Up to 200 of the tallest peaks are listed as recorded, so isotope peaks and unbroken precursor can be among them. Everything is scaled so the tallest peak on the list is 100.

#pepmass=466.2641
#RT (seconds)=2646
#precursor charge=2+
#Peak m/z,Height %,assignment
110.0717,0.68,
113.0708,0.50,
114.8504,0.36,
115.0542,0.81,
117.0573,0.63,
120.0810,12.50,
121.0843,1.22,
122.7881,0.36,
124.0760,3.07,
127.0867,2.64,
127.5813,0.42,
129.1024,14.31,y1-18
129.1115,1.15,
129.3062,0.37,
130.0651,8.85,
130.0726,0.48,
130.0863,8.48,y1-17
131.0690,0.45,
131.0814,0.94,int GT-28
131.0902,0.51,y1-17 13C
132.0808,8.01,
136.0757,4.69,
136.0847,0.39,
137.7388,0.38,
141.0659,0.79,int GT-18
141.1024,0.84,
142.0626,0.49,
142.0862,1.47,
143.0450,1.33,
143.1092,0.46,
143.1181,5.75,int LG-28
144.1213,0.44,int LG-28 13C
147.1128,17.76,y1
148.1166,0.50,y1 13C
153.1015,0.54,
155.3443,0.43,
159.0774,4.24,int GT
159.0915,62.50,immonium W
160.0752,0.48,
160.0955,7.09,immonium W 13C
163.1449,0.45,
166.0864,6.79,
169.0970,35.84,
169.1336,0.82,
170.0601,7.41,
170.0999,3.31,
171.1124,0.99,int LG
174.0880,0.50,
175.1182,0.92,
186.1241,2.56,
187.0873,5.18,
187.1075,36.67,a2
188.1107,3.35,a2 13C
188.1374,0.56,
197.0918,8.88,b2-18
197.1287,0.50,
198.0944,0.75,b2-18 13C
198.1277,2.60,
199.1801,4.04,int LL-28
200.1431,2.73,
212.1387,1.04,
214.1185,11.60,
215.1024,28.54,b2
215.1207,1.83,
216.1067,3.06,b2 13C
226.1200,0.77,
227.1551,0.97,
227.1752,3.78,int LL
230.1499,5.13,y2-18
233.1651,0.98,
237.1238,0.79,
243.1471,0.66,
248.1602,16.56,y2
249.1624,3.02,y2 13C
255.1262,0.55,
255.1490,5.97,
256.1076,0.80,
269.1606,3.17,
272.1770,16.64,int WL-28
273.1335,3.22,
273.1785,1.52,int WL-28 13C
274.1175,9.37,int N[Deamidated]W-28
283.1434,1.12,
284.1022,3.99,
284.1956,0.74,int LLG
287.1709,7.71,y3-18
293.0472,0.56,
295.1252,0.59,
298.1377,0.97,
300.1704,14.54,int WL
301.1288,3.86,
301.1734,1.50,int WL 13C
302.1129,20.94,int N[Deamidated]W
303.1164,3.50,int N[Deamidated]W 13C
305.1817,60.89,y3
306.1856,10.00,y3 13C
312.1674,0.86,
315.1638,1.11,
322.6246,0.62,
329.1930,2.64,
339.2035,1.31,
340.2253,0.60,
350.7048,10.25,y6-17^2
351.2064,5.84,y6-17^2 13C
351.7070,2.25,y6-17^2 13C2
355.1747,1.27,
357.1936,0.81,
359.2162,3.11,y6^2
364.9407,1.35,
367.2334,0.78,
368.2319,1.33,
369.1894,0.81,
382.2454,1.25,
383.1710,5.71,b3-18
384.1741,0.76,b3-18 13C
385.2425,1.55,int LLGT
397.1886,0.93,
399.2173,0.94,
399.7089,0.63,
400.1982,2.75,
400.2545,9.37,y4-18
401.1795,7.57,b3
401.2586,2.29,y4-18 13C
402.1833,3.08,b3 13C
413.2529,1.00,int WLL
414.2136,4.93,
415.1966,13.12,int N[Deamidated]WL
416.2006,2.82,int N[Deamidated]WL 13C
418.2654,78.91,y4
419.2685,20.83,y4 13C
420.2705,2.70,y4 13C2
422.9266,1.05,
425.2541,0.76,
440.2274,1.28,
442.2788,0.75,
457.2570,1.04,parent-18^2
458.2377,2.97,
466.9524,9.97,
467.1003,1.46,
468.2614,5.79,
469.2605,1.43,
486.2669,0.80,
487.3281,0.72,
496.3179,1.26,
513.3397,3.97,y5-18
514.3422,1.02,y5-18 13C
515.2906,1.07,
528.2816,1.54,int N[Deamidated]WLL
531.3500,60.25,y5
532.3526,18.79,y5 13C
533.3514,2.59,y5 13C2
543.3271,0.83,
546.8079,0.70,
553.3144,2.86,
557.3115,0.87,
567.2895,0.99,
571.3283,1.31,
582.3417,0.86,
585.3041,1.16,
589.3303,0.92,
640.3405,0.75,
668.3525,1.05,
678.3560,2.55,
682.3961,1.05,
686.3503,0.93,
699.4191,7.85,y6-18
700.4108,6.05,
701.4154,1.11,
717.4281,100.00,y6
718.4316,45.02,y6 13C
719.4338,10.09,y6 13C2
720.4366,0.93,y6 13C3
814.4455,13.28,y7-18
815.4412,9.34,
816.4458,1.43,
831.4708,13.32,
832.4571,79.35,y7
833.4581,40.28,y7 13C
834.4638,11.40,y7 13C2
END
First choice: VN[Deamidated]WLLGTK (high, 95%)
Cleavages seen: 7 of 7
Protein match: WD repeat-containing protein 53 (WDR53, Q7Z5U6)
Protein positions: 327-334
Organism: Homo sapiens

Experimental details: organism=Homo sapiens. Digestion was done with trypsin. Fragmented using HCD.